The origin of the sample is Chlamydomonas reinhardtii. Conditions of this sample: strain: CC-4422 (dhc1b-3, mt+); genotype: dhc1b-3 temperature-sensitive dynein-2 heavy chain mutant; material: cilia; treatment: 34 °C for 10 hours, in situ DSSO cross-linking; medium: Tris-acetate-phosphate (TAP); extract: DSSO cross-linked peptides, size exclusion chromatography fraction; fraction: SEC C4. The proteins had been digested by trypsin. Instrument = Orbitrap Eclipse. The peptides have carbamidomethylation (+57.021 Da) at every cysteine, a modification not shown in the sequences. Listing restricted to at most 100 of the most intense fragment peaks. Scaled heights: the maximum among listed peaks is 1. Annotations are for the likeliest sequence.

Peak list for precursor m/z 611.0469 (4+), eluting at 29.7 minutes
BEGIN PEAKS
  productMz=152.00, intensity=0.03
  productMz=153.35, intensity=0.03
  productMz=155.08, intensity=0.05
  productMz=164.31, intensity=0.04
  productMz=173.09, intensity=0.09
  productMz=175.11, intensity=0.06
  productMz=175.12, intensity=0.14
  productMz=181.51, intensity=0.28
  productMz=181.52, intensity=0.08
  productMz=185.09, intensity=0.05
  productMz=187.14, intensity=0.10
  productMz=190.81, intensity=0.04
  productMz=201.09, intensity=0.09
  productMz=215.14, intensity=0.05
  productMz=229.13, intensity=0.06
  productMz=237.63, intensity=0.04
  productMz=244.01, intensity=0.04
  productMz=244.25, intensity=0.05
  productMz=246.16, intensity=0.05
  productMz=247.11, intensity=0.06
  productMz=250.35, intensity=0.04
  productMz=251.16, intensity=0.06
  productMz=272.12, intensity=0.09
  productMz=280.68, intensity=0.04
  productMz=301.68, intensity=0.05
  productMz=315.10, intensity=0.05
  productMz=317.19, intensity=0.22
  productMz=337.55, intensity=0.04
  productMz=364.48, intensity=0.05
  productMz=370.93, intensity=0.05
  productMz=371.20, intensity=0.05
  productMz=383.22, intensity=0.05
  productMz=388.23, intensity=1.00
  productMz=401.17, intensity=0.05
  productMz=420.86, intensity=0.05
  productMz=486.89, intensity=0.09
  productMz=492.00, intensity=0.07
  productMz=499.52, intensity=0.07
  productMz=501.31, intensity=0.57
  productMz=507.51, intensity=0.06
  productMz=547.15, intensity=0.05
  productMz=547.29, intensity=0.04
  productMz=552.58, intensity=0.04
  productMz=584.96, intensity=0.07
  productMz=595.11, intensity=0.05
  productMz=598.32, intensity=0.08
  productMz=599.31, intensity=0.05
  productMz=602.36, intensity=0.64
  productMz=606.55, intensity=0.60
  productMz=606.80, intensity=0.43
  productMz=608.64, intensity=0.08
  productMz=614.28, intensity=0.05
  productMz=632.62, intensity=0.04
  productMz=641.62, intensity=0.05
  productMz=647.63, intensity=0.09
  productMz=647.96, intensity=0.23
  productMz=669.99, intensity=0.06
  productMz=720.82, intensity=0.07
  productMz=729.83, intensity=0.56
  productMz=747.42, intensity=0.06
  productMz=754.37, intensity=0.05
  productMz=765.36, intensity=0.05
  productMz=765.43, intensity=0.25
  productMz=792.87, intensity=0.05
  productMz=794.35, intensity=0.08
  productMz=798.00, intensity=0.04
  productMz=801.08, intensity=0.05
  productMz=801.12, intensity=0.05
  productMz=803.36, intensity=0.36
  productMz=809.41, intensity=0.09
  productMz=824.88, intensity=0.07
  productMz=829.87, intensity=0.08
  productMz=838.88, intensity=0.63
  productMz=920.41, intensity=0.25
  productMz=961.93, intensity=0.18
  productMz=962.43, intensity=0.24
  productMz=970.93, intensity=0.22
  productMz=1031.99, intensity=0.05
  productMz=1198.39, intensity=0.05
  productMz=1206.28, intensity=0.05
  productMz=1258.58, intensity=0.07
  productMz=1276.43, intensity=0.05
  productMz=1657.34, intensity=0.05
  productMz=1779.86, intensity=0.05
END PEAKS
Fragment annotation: 175.12 -> y1 +R, 246.16 -> y2 +A, 317.19 -> y3 +A, 388.23 -> y4 +A, 501.31 -> y5 +I, 251.16 -> y5++, 602.36 -> y6 +T, 301.68 -> y6++, 765.43 -> y7 +Y, 383.22 -> y7++, 201.09 -> b2 +AE, 272.12 -> b3 +A, 401.17 -> b4 +E, 729.83 -> b13++, 486.89 -> b13+++, 803.36 -> b14++ +F, 838.88 -> b15++ +A, 920.41 -> b16++ +Y, 970.93 -> b17++ +T, 647.63 -> b17+++, 229.13 -> y2-NH3, 371.20 -> y4-NH3, 747.42 -> y7-H2O, 720.82 -> b13-H2O++, 794.35 -> b14-H2O++, 829.87 -> b15-H2O++, 961.93 -> b17-H2O++, 173.09 -> a2, 606.55 -> parent-H2O++++, 606.80 -> parent-NH3++++, 187.14 -> internal TI-CO, 215.14 -> internal TI, 962.43 -> b17-H2O++ 13C
Top candidate: AEAEKEREQGQSDFAYTIAAAR (confidence 99%)
Mass error: -1.4 ppm; Bonds covered: 12 of 21; Source protein: AAA+ ATPase domain-containing protein (CHLRE_14g627576v5, A0A2K3CYE9); Measured neutral mass: 2440.158 Da